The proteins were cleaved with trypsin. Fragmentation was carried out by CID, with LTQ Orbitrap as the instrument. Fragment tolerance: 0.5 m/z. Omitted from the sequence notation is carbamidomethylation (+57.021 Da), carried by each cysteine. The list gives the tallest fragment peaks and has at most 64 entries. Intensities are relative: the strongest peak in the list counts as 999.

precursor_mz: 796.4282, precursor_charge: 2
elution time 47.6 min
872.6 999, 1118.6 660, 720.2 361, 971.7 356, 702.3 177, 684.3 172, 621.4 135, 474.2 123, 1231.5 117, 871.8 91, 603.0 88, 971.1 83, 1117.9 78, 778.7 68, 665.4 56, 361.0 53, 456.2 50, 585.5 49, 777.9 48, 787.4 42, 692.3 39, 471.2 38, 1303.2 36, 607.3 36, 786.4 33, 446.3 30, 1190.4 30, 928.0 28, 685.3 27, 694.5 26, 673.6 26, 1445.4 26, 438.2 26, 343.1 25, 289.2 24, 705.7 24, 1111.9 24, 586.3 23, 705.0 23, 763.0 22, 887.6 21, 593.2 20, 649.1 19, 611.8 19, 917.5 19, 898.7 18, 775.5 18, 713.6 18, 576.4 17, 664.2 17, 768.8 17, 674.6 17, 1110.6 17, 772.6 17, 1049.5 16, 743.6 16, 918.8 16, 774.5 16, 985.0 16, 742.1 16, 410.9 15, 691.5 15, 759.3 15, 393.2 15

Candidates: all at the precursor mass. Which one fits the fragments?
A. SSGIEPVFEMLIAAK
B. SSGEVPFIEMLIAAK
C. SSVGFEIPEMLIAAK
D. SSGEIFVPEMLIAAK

D, i.e. SSGEIFVPEMLIAAK.

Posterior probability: 99%
Peaks accounted for:
289.2 → y(3)
343.1 → b(4)-H2O
361.0 → b(4)
446.3 → a(5)
456.2 → b(5)-H2O
474.2 → b(5)
603.0 → b(6)-H2O
607.3 → y(11)-H2O 2+
621.4 → b(6)
692.3 → a(7)
702.3 → b(7)-H2O
720.2 → b(7)
787.4 → precursor-H2O 2+
872.6 → y(8)
971.7 → y(9)
1118.6 → y(10)
1190.4 → b(11)
1231.5 → y(11)